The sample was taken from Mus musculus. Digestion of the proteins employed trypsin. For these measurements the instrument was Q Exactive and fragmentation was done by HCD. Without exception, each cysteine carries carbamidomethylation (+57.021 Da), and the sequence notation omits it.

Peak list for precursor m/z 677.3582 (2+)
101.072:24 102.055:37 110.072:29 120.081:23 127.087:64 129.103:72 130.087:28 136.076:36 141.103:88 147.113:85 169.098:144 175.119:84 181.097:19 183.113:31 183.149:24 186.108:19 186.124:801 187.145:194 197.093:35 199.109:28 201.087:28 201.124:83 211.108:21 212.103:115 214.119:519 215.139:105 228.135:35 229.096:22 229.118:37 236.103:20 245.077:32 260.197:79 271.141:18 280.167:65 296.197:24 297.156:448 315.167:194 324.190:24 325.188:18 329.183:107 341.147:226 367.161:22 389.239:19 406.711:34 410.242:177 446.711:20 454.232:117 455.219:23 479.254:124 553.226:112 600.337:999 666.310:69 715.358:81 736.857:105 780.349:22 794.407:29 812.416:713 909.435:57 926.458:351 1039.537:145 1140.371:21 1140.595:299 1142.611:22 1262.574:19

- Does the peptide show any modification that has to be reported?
  None to report.

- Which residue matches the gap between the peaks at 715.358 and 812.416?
  With a residue mass of 97.053, proline (P) matches the gap of 97.058.

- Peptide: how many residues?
  Residue count: 12.

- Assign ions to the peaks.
  102.055 imm. E; 129.103 y1-H2O; 130.087 y1-NH3; 147.113 y1; 183.113 int VT-H2O; 186.124 a2; 187.145 int TL-CO; 197.093 b2-NH3; 201.124 int VT; 212.103 int NP; 214.119 b2; 215.139 int TL; 228.135 int LN; 260.197 y2; 297.156 b3-H2O; 315.167 b3; 325.188 int LNP; 329.183 int TLN; 341.147 int PNE; 389.239 y3; 406.711 y7++; 410.242 b4-H2O; 454.232 int PNEI; 455.219 y8-NH3++; 553.226 int PDPNE; 600.337 y5; 666.310 int PDPNEI; 715.358 y6; 794.407 y7-H2O; 812.416 y7; 909.435 y8-NH3; 926.458 y8; 1039.537 y9; 1140.595 y10

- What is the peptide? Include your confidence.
  NVTLNPDPNEIK
ID confidence: 99%

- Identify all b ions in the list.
  b2 and b3.

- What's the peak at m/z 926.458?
  The ion y8 accounts for m/z 926.458: the last 8 residues (NPDPNEIK), charge 1+.